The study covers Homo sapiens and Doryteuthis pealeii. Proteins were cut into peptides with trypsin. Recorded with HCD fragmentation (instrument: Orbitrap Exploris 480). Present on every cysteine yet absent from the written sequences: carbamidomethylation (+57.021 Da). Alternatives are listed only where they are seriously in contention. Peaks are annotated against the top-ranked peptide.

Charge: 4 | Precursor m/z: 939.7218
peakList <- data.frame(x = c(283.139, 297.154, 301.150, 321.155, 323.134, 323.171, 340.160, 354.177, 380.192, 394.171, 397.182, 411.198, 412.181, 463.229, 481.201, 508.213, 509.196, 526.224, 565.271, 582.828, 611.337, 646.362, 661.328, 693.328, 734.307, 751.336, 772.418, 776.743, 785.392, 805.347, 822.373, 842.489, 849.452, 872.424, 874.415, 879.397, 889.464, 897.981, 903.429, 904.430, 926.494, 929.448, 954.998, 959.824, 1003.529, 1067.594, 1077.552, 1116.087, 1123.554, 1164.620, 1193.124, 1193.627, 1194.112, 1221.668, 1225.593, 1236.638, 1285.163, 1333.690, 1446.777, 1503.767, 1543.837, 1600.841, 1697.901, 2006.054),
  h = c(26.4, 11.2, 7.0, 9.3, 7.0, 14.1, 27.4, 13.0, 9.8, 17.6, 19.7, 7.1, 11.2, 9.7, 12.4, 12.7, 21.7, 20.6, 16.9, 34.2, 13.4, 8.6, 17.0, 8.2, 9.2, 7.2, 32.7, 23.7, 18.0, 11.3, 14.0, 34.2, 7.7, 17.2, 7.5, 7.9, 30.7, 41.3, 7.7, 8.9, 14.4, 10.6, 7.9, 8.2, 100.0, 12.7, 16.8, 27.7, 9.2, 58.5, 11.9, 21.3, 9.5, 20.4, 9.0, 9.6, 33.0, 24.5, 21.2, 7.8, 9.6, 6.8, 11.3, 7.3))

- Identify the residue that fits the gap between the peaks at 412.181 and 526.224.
  Gap 114.043: asparagine (N), residue mass 114.043.

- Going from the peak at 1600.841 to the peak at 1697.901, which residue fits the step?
  With a residue mass of 97.053, proline (P) matches the gap of 97.060.

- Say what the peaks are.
  646.362 (y5) | 842.489 (y7) | 1067.594 (y9) | 582.828 (y10(2+)) | 1221.668 (y11) | 611.337 (y11(2+)) | 1446.777 (y13) | 1543.837 (y14) | 772.418 (y14(2+)) | 1600.841 (y15) | 1697.901 (y16) | 849.452 (y16(2+)) | 897.981 (y17(2+)) | 926.494 (y18(2+)) | 954.998 (y19(2+)) | 2006.054 (y20) | 1003.529 (y20(2+)) | 1116.087 (y22(2+)) | 1164.620 (y23(2+)) | 776.743 (y23(3+)) | 1193.124 (y24(2+)) | 1236.638 (y25(2+)) | 1285.163 (y26(2+)) | 1333.690 (y27(2+)) | 889.464 (y27(3+)) | 959.824 (y30(3+)) | 1077.552 (y34(3+)) | 412.181 (b4) | 526.224 (b5) | 751.336 (b7) | 822.373 (b8) | 879.397 (b9) | 394.171 (b4-H2O) | 508.213 (b5-H2O) | 509.196 (b5-NH3) | 734.307 (b7-NH3) | 805.347 (b8-NH3) | 283.139 (GPQ internal) | 297.154 (PQA internal) | 323.171 (PPQ internal) | 340.160 (PQN internal) | 354.177 (PQAG internal) | 380.192 (GPPQ internal) | 397.182 (GPQN internal) | 411.198 (NPQA internal) | 463.229 (PGGPPG internal) | 565.271 (PQNPQ internal) | 1193.627 (y24(2+) 13C)

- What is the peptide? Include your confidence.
  [Acetyl]-SGPQNPQAGPGGPPSGPPQPGGPPGPPQGPPQPVQQSKR
ID confidence: 99%
Alternatives: none close

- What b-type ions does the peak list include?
  b4, b5, b7, b8 and b9.

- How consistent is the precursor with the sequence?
  That is an error of +0.4 ppm, since the calculated m/z is 939.7214.

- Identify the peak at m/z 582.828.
  m/z 582.828 is labelled y10(2+), which refers to the last 10 residues (PPQPVQQSKR), charge 2+.

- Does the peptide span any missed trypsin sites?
  1 in total, after K38.